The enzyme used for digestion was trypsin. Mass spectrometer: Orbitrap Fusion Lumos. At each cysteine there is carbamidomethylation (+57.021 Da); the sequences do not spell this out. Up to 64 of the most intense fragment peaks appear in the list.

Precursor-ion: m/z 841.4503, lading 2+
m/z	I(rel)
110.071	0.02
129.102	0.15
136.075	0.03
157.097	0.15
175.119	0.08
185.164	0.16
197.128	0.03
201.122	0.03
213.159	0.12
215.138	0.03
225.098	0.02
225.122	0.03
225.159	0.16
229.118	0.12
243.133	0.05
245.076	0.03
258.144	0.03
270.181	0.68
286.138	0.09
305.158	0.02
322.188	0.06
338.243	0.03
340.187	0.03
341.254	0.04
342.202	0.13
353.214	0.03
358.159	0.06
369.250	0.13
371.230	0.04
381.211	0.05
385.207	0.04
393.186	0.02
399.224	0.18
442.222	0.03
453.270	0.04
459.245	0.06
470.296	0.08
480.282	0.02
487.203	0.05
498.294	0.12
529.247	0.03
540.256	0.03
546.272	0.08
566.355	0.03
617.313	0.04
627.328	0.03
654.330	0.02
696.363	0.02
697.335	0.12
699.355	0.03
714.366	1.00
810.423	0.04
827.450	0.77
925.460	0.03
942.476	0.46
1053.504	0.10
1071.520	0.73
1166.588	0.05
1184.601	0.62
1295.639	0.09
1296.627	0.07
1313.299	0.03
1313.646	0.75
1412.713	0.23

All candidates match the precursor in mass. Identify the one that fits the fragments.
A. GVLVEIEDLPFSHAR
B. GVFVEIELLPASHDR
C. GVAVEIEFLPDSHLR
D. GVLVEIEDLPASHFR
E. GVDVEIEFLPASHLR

Answer: D
The number of matched b and y ions is 13 for A, 2 for B, 3 for C, 16 for D and 2 for E.

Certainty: 99%
What each peak is: imm H = 110.071, a2 = 129.102, b2 = 157.097, y1 = 175.119, internal-VL-CO = 185.164, internal-VE-CO = 201.122, internal-VL = 213.159, internal-EI-CO = 215.138, internal-SH = 225.098, internal-EI-H2O = 225.122, internal-VE = 229.118, internal-EI = 243.133, internal-ED = 245.076, b3 = 270.181, y2-NH3 = 305.158, y2 = 322.188, a4 = 341.254, internal-LVE = 342.202, internal-IED = 358.159, b4 = 369.250, internal-PASH = 393.186, y3-NH3 = 442.222, y3 = 459.245, a5 = 470.296, b5-H2O = 480.282, internal-EIED = 487.203, b5 = 498.294, y4-NH3 = 529.247, internal-PASHF = 540.256, y4 = 546.272, y5 = 617.313, y6-NH3 = 697.335, y6 = 714.366, y7-NH3 = 810.423, y7 = 827.450, y8 = 942.476, y9-H2O = 1053.504, y9 = 1071.520, y10-H2O = 1166.588, y10 = 1184.601, y11-H2O = 1295.639, y11-NH3 = 1296.627, y11 = 1313.646, y12 = 1412.713